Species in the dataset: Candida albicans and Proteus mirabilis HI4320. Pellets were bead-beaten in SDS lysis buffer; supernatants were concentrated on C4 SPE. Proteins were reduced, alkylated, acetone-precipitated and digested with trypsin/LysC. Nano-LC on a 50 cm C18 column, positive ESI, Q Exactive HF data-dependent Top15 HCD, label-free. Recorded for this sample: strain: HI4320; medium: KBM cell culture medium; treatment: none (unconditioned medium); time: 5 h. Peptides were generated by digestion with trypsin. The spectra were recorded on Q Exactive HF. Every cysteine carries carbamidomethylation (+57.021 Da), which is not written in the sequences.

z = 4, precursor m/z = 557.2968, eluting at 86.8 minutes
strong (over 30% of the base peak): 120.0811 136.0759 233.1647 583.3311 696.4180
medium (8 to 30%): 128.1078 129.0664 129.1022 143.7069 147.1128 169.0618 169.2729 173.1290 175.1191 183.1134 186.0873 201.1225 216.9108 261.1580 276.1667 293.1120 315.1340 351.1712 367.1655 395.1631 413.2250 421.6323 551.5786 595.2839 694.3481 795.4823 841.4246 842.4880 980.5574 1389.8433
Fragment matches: {"imm(F)": 120.0811, "internal GA": 129.0664, "imm(Y)": 136.0759, "internal VT-CO": 173.1290, "y1": 175.1191, "internal VT-H2O": 183.1134, "internal GQ": 186.0873, "internal VT": 201.1225, "a2": 233.1647, "b2": 261.1580, "y2": 276.1667, "internal YE": 293.1120, "y3": 413.2250, "y5": 583.3311, "y6": 696.4180, "y7": 795.4823, "y9": 980.5574}
Proposed peptides: {"LFVTHGAEVYEGQVIGIHTR": 0.90}
Mods: none
Elemental formula: C101H156N28O29
Intensity explained: 72%
Cleavages seen: 8 of 19
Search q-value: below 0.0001
Source protein: Large ribosomal subunit assembly factor BipA (typA, B4EZC1)
Location: 510-529
Neutral mass: 2225.158 Da
Order not fixed by the main ion series: L1-F2, V3-E11, G12-Q13, G16-I17